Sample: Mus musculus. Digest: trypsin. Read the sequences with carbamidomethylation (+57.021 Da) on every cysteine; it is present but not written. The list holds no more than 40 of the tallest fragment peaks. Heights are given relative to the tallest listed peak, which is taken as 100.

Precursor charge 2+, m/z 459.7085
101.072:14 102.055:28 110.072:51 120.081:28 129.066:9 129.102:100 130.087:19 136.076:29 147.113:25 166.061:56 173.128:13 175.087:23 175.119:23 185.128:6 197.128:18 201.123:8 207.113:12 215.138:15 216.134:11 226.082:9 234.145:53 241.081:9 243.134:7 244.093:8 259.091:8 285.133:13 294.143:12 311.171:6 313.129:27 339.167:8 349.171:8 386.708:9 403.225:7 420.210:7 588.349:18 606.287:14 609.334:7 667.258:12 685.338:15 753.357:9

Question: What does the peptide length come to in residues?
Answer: It has 7 residues.

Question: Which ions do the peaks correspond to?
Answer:
y1 +K 147.113
y2 +S 234.145
y3 +D 349.171
y4 +A 420.210
y5 +W 606.287
y6 +F 753.357
b1 +[Formyl]-H 166.061
b2 +F 313.129
y1-H2O 129.102
y1-NH3 130.087
y2-H2O 216.134
b5-H2O 667.258
a2 285.133
Imm-H 110.072
Imm-F 120.081

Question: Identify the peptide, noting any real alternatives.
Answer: [Formyl]-HFWADSK (90%)